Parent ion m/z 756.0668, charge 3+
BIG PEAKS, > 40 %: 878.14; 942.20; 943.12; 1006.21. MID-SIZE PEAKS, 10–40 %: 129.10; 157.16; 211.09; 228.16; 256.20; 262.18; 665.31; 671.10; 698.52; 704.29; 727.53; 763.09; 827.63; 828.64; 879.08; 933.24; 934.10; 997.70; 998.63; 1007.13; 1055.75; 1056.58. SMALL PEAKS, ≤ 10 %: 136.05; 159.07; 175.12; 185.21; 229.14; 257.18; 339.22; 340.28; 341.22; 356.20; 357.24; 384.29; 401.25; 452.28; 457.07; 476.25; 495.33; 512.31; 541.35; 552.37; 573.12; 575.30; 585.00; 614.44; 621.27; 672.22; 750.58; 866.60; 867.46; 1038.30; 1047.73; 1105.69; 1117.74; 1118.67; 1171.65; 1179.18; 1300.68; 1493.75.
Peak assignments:
a2 129.10
Y immonium 136.05
b2 157.16
y1 175.12
a3 228.16
b3 256.20
y2 262.18
b4 384.29
y4 476.25
b5-NH3 495.33
b5 512.31
y5 575.30
y10++ 614.44
y11++ 671.10
y6 704.29
y12++ 727.53
y13++ 763.09
y14++ 827.63
y7 867.46
y15++ 878.14
y16-H2O++ 933.24
y16++ 942.20
y17++ 1006.21
y18++ 1055.75
ID: GVVQQTEALLRGFYEVVDSR
Probability: 0.99
Could also be: none close
Chemical formula: C100H160N28O32
Precursor error: +1.4 ppm
Matched intensity: 60%
Cleavages seen: 15 of 19
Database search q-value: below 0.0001
Protein match: E3 ubiquitin-protein ligase HECW1 (Hecw1, Q8K4P8)
Residues: 1449-1468
Organism: Mus musculus
Stretches of unproven order: G1-V2, R11-F13, V17-D18

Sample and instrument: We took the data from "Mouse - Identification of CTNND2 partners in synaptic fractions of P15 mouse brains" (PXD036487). The sample was taken from Mus musculus. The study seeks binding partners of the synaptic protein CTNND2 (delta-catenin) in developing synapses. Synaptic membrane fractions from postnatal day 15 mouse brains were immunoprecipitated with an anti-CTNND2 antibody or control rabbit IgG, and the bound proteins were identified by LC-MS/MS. The sample: strain: Swiss; material: brain synaptic membrane fraction; time: postnatal day 15. Protease used: trypsin. Fragmentation by HCD; spectra measured on Orbitrap Fusion. The fragment scans are low resolution (about ±0.5 m/z).